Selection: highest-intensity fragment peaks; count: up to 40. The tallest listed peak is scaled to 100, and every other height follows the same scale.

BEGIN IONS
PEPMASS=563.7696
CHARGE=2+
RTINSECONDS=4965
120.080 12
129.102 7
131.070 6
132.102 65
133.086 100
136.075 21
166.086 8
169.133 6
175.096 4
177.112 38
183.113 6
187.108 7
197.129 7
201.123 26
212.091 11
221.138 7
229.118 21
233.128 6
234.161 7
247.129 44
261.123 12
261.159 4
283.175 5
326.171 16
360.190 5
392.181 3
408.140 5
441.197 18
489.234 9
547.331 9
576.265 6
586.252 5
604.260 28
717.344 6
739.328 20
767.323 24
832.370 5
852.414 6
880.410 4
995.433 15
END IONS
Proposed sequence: YPVEDYLDL
Reliability: 99%
Alternatives: -
Mods: none; Precursor error: +1.5 ppm; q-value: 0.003; Source protein: Carbohydrate sulfotransferase 15 (CHST15, Q7LFX5); Protein positions: 308-316; Taxon: Homo sapiens
Marked peaks:
* 132.10 = y(1)
* 136.08 = Imm-Y
* 169.13 = internal-PV-28
* 197.13 = internal-PV
* 229.12 = y(2)-18
* 233.13 = a(2)
* 247.13 = y(2)
* 261.12 = b(2)
* 326.17 = internal-PVE
* 360.19 = b(3)
* 392.18 = internal-DYL
* 408.14 = internal-EDY
* 441.20 = internal-PVED
* 489.23 = b(4)
* 576.27 = a(5)
* 586.25 = b(5)-18
* 604.26 = b(5)
* 717.34 = internal-PVEDYL
* 739.33 = a(6)
* 767.32 = b(6)
* 852.41 = a(7)
* 880.41 = b(7)
* 995.43 = b(8)

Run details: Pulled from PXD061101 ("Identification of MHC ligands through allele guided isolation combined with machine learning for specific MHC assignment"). The material is from Homo sapiens. Enzyme: none (no digestion step). The spectra come from Q Exactive, and fragmentation was by HCD.